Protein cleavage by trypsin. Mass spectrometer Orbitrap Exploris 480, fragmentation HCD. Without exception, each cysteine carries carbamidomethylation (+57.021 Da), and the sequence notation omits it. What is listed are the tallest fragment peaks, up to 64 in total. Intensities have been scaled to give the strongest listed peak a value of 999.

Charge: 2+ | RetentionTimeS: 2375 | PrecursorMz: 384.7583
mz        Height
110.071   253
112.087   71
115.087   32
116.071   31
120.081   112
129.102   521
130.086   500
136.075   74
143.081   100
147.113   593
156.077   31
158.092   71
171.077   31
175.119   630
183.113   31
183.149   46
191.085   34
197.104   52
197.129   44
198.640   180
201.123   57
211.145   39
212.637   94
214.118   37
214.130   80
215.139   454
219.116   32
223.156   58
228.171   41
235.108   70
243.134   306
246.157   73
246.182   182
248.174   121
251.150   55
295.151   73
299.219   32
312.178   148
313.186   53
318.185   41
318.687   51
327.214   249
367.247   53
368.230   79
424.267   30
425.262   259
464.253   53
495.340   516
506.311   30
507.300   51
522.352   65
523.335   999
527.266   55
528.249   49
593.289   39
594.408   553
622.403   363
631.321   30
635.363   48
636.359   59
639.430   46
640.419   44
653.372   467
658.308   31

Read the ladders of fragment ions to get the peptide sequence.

Neutral precursor mass: 767.502 Da, from m/z 384.7583 at charge 2+.

b ions read from the N-terminal end; the starting point is a proton (1.007):
b2 214.130: +213.123 = a mass that would fit G + R, or N + V
b3 327.214: +113.084 = L/I
b4 424.267: +97.053 = P
b5 523.335: +99.068 = V
b6 622.403: +99.068 = V
What remains between the final b ion and the whole peptide (MH+, less water)? 128.10 = K

Putting the steps together: {213.123}LPVVK. This is not a full sequence. Any L could be I.

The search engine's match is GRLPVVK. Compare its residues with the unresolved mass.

Gap 213.123 -> GR (213.123)
Calculated mass 767.502 Da; observed 767.502 Da.

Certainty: confident
Peak assignments: 523.335: b5; 147.113: y1; 594.408: a6; 129.102: y1-18; 495.340: a5; 130.086: y1-17; 622.403: b6; 327.214: b3; 246.182: y2; 212.637: b4^2; 214.130: b2; 112.087: imm(R-17); 367.247: RLP internal; 197.104: b2-17; 228.171: y2-18; 299.219: a3; 424.267: b4; 506.311: b5-17